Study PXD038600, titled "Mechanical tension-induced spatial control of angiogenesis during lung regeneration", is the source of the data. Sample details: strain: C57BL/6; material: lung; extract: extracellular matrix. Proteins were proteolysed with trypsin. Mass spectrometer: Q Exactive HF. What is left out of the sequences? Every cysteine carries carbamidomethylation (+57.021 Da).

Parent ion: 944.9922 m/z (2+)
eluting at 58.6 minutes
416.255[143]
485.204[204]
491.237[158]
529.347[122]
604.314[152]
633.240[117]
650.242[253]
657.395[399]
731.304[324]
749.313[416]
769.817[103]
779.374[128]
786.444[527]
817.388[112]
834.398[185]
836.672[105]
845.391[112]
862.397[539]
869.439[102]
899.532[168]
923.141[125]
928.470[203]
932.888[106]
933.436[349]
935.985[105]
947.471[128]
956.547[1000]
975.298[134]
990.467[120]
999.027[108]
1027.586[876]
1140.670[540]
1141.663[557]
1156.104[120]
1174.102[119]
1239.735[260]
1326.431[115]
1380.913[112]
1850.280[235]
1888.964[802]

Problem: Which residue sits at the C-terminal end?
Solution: R (arginine).

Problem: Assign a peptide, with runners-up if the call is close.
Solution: EELMM[Oxidation]VLAGLEQLQIR
How sure: high, 98%
Competing matches: none close

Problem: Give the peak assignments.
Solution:
mz,ion
956.547,y8
1027.586,y9
1140.670,y10
862.397,b7
786.444,y6
749.313,b6
657.395,y5
933.436,b8
731.304,b6-H2O
1239.735,y11
650.242,b5
485.204,b4-H2O
899.532,y7
416.255,y3
529.347,y4
990.467,b9
935.985,p-H2O^2
869.439,b8-CH4SO